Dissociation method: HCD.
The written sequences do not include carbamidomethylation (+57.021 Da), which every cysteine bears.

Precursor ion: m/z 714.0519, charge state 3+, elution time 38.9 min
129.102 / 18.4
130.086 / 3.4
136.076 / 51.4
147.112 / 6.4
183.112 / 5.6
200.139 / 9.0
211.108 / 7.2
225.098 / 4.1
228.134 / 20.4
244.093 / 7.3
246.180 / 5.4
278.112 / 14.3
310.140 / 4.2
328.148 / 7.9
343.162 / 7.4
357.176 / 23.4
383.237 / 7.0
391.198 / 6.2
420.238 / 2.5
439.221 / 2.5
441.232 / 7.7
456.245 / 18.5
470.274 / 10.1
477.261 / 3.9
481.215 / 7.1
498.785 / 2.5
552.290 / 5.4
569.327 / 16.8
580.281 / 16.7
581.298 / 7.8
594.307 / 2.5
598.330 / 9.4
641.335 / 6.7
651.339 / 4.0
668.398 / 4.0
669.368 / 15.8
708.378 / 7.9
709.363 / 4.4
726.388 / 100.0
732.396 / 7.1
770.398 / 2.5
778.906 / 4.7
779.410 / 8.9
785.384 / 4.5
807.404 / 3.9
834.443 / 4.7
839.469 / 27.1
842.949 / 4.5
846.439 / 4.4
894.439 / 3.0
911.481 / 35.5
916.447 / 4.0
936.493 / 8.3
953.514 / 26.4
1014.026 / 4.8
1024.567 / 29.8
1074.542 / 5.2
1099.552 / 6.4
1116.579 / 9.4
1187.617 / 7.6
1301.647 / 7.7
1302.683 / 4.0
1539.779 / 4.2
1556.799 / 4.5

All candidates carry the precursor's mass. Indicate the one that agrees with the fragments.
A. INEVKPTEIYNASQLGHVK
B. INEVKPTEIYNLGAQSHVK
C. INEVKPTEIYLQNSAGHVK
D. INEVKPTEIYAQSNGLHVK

B - INEVKPTEIYNLGAQSHVK. Ion matches (b and y): 19 for A, 23 for B, 17 for C and 16 for D.

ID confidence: 99%
Annotated peaks: y1-18 at 129.102; y1-17 at 130.086; imm. Y at 136.076; y1 at 147.112; a2 at 200.139; b2-17 at 211.108; internal SH at 225.098; b2 at 228.134; internal NE at 244.093; y2 at 246.180; internal YN at 278.112; internal PTE-18 at 310.140; internal PTE at 328.148; internal NEV at 343.162; b3 at 357.176; y3 at 383.237; internal IYN at 391.198; y8^2+ at 420.238; b4-17 at 439.221; internal PTEI at 441.232; b4 at 456.245; y4 at 470.274; y9^2+ at 477.261; y5-17 at 581.298; y5 at 598.330; b11^2+ at 651.339; y6 at 669.368; parent-17^3+ at 708.378; y7-17 at 709.363; y7 at 726.388; y14-17^2+ at 770.398; y14^2+ at 778.906; y15-17^2+ at 834.443; y8 at 839.469; y15^2+ at 842.949; b8 at 911.481; y9-17 at 936.493; y9 at 953.514; y18^2+ at 1014.026; b9 at 1024.567; y10-17 at 1099.552; y10 at 1116.579; b10 at 1187.617; y14-17 at 1539.779; y14 at 1556.799